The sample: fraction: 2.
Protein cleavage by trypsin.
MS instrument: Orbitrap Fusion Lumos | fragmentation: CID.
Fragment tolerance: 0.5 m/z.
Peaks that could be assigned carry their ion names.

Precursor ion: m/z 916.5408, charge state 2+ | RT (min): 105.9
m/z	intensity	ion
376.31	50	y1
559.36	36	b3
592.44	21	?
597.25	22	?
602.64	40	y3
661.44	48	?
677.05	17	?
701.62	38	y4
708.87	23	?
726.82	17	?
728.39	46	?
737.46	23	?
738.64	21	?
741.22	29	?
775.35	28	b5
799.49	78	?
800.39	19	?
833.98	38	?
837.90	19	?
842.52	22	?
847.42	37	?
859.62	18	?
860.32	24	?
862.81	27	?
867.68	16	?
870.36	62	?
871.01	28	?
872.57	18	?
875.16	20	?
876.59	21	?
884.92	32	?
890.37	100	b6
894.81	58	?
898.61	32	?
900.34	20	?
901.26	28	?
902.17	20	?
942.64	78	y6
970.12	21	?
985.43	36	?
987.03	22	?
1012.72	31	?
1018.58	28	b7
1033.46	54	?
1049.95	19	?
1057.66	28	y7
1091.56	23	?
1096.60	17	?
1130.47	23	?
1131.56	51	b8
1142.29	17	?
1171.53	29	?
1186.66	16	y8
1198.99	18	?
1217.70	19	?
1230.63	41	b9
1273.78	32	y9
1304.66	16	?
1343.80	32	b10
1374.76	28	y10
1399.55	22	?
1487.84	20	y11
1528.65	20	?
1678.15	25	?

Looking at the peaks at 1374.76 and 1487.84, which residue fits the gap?
The residue mass of leucine or isoleucine (L/I) is 113.08, which matches the gap of 113.08.

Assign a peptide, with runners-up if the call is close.
* [TMT6plex]-DLTSEDQIVLLK[TMT6plex] - very strong

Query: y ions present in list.
y1, y3, y4, y6, y7, y8, y9, y10 and y11.

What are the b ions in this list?
b3, b5, b6, b7, b8, b9 and b10.

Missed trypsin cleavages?
Zero missed sites.

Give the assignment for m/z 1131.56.
The ion b8 accounts for m/z 1131.56: the first 8 residues (DLTSEDQI), charge 1+.